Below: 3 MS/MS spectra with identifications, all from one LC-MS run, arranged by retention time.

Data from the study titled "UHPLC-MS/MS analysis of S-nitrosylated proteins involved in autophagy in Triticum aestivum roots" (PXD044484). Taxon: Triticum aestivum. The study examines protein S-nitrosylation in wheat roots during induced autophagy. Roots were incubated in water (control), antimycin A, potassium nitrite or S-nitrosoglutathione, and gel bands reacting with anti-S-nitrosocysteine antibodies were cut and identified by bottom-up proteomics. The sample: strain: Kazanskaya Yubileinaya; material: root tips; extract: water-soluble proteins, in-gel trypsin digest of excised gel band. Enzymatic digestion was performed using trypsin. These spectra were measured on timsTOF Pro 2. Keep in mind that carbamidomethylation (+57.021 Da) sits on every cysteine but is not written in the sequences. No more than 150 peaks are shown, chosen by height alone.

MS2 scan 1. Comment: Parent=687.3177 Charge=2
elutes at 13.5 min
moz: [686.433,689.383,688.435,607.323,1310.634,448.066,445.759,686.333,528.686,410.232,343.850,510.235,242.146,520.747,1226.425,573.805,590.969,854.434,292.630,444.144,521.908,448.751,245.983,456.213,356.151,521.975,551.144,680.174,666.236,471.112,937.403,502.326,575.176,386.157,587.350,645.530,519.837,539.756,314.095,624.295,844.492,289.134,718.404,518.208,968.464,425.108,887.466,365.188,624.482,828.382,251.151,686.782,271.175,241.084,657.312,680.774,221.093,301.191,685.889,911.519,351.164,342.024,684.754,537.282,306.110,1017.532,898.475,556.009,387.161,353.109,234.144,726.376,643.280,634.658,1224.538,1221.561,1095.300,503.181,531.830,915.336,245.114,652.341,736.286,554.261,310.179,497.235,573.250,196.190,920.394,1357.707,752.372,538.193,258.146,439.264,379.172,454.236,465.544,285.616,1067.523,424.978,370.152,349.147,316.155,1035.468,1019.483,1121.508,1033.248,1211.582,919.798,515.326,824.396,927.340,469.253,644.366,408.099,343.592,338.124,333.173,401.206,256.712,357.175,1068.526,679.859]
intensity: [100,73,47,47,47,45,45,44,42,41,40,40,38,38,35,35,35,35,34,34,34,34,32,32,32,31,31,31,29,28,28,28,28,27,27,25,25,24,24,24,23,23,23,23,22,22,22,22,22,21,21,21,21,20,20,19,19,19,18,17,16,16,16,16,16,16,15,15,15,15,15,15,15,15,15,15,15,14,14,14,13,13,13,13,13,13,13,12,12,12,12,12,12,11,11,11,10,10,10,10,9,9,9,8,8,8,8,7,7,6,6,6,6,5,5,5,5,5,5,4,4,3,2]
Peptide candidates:
- YGGGANELSAGYSK, 90%
Formula: C59H88N16O22; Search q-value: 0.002
Interpreted peaks: y2 (234.144) | y4 (454.236) | y8 (854.434) | y9 (968.464) | b2 (221.093) | b10 (920.394) | y11-H2O++ (539.756) | b6-NH3 (503.181)

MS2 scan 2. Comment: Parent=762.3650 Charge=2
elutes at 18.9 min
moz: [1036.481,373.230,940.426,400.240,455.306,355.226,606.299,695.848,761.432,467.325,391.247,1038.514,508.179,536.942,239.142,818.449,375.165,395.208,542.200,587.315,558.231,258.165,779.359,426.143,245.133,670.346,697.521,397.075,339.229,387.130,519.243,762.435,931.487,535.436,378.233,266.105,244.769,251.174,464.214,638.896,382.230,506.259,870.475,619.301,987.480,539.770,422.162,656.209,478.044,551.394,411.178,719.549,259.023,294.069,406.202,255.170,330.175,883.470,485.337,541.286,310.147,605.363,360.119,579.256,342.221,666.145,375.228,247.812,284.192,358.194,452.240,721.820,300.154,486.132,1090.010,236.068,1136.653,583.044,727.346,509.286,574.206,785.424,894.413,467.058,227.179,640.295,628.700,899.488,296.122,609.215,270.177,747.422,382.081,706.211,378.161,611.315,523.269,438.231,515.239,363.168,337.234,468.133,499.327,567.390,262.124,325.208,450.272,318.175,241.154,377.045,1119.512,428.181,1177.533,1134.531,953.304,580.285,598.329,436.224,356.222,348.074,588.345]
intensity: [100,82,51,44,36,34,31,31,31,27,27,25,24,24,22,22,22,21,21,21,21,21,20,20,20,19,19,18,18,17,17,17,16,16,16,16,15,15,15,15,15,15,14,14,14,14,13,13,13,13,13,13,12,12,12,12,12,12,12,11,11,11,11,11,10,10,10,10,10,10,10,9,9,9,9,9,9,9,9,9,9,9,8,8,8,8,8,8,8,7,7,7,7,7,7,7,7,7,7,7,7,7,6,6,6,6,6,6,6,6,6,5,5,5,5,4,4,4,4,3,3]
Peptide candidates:
- VIAGM(ox)PPDFGFGSGR, 90%
Formula: C68H102N18O20S; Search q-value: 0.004
Interpreted peaks: y5 (523.269) | y6 (580.285) | y7 (727.346) | y10 (1036.481) | b3 (284.192)

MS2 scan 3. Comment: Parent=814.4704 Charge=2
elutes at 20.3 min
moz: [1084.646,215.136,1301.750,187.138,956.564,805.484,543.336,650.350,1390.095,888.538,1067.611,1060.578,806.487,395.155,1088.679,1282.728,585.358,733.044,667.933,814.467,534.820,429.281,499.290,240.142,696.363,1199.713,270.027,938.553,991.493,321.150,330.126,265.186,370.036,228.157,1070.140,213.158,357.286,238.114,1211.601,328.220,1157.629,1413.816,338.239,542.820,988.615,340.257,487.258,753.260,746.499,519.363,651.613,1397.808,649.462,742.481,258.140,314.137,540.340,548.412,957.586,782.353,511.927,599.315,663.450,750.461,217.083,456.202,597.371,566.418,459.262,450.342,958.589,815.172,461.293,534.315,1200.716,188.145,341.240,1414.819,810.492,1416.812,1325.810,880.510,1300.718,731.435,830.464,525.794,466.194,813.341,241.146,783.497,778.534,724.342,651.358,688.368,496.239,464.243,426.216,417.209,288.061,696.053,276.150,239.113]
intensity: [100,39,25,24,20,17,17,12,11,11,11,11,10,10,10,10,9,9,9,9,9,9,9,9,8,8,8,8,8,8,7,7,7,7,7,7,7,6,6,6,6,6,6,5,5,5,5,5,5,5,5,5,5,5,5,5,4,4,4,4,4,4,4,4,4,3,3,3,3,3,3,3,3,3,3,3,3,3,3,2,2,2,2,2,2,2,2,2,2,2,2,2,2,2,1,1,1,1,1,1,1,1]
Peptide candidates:
- TLLTDPVFRPLVEK, 90%
Formula: C76H126N18O21; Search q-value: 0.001
Interpreted peaks: y2 (276.150) | y5 (585.358) | y7 (888.538) | y9 (1084.646) | y9++ (542.820) | y11 (1300.718) | y12 (1413.816) | b2 (215.136) | b3 (328.220) | y2-H2O (258.140) | y9-NH3 (1067.611) | y9-NH3++ (534.315) | y11-H2O (1282.728) | precursor-H2O++ (805.484) | precursor++ (814.467) | y12 isotope (1414.819)